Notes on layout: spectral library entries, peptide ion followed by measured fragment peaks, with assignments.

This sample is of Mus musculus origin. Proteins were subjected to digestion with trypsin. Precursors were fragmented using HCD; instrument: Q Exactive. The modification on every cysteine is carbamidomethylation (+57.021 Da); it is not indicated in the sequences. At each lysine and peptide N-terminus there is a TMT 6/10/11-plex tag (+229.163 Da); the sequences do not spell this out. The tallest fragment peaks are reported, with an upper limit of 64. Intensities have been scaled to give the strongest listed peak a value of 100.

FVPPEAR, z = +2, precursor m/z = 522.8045
110.071 = 76.8
112.087 = 7.0 "R-NH3 immonium"
114.066 = 7.5
115.087 = 6.3
116.070 = 7.9
120.081 = 13.4 "F immonium"
136.075 = 13.1
158.092 = 15.5 "y1-NH3"
159.091 = 4.3
173.149 = 4.5
175.118 = 56.8 "y1"
175.156 = 4.0
176.159 = 4.4
186.152 = 3.6
188.159 = 6.6
195.112 = 4.1
207.112 = 9.7
227.102 = 4.1
229.129 = 11.5 "y2-NH3"
230.170 = 61.5 "whole tag"
235.143 = 3.7
246.155 = 53.7 "y2"
248.180 = 100.0
287.182 = 5.4
303.222 = 10.5
317.201 = 4.4
324.154 = 7.7 "int(PPE)"
349.243 = 12.2 "a1"
359.212 = 9.4
376.275 = 9.7
377.237 = 40.8 "b1"
392.192 = 3.8
409.218 = 4.0
412.218 = 5.1
413.202 = 4.0
440.271 = 8.8
448.311 = 10.2 "a2"
454.268 = 8.0
455.224 = 3.7 "y4-NH3"
458.280 = 5.3
473.327 = 8.3
476.306 = 50.5 "b2"
508.286 = 10.4
508.801 = 56.9
509.270 = 6.1
519.242 = 9.7
552.276 = 14.3 "y5-NH3"
569.302 = 20.5 "y5"
571.364 = 3.8
607.355 = 5.6
632.325 = 4.0
668.370 = 6.6 "y6"
745.378 = 4.0
751.409 = 4.8
799.454 = 6.7 "b5"
815.438 = 5.3
821.406 = 5.7
858.467 = 5.2
859.467 = 7.5
861.478 = 6.6
886.475 = 7.5
887.475 = 12.4
889.486 = 8.0
890.482 = 8.1
Conf.: fairly confident

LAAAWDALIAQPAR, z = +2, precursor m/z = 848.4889
101.071 = 6.5 "Q immonium"
110.071 = 14.4
112.087 = 3.3 "R-NH3 immonium"
115.086 = 3.2
120.081 = 34.2
136.075 = 9.8
141.102 = 3.7
158.092 = 4.1 "y1-NH3"
159.091 = 5.8 "W immonium"
167.081 = 3.2
169.097 = 5.2
173.149 = 6.8
175.118 = 22.9 "y1"
175.156 = 3.1
176.159 = 5.4
183.149 = 6.0
185.092 = 3.0
185.128 = 3.1
186.123 = 3.8
186.152 = 5.3
188.159 = 7.1
190.053 = 9.5
211.143 = 4.0
229.129 = 3.9 "y2-NH3"
230.169 = 100.0 "whole tag"
245.076 = 6.6
248.180 = 28.7
302.113 = 3.1
315.258 = 20.8 "a1"
326.181 = 16.0 "y3-NH3"
343.208 = 10.6 "y3"
343.253 = 30.9 "b1"
373.149 = 4.5 "int(AWD)"
376.274 = 10.7
386.296 = 4.3 "a2"
414.290 = 23.4 "b2"
433.296 = 9.9
457.332 = 3.4 "a3"
485.327 = 19.0 "b3"
542.303 = 4.5 "y5"
548.322 = 4.4
552.296 = 3.2
556.364 = 14.7 "b4"
619.359 = 6.2
839.507 = 20.7 "y8"
857.469 = 12.0 "b6"
928.506 = 9.9 "b7"
929.509 = 10.2 "b7 iso1"
954.533 = 3.7 "y9"
955.537 = 4.1 "y9 iso1"
1041.591 = 5.4 "b8"
1042.594 = 7.9
1141.615 = 6.4
1155.678 = 3.5
1211.650 = 3.1 "y11"
1212.652 = 7.5
1282.685 = 3.2 "y12"
1283.689 = 8.4
1353.724 = 3.8 "y13"
1354.727 = 16.4
1467.809 = 5.2
1538.845 = 7.3
1539.846 = 12.5
1541.856 = 10.2
Conf.: confident

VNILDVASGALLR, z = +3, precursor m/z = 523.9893
110.071 = 7.6
112.087 = 3.0 "R-NH3 immonium"
116.070 = 3.0
117.066 = 1.8 "int(SG-CO)"
120.081 = 8.5
143.117 = 4.4 "int(VA-CO)"
145.060 = 6.2 "int(SG)"
155.110 = 1.9
156.113 = 4.9
157.108 = 2.3 "y1-H2O"
158.092 = 7.9 "y1-NH3"
159.076 = 3.5 "int(AS)"
159.091 = 2.6
171.076 = 2.2
171.112 = 3.5 "int(VA)"
175.118 = 40.9 "y1"
183.112 = 1.9
185.128 = 2.3 "int(AL)"
187.107 = 14.6 "int(DV-CO)"
197.128 = 2.1
198.087 = 5.0 "int(ASG-H2O)"
199.180 = 5.4 "int(IL-CO)"
201.123 = 2.0 "int(LD-CO)"
215.102 = 5.6 "int(DV)"
216.097 = 17.4 "int(ASG)"
227.174 = 4.1 "int(IL)"
229.118 = 14.9 "int(LD)"
230.170 = 23.3 "whole tag"
242.149 = 6.6 "int(GAL)"
248.180 = 6.4
256.175 = 3.6
259.140 = 2.9
271.176 = 15.6 "y2-NH3"
284.160 = 2.3
287.134 = 6.9 "int(ASGA)"
288.202 = 7.7 "y2"
301.186 = 4.2
301.243 = 7.6 "a1"
329.181 = 7.5 "int(SGAL)"
329.238 = 19.5 "b1"
335.227 = 3.3
372.223 = 2.1
376.275 = 5.7
377.238 = 3.0
384.259 = 5.2 "y3-NH3"
400.218 = 2.8
401.286 = 7.5 "y3"
415.286 = 5.5 "a2"
443.280 = 81.0 "b2"
472.323 = 8.4 "y4"
528.369 = 33.0 "a3"
529.342 = 24.1 "y5"
556.364 = 79.9 "b3"
598.365 = 2.5 "y6-H2O"
616.376 = 52.9 "y6"
669.400 = 3.7 "y7-H2O"
669.448 = 12.0 "b4"
687.413 = 40.5 "y7"
712.487 = 1.9
767.445 = 1.9 "b5-NH3"
768.470 = 1.9 "y8-H2O"
784.474 = 100.0 "b5"
883.556 = 3.1
901.507 = 17.1 "y9"
Conf.: confident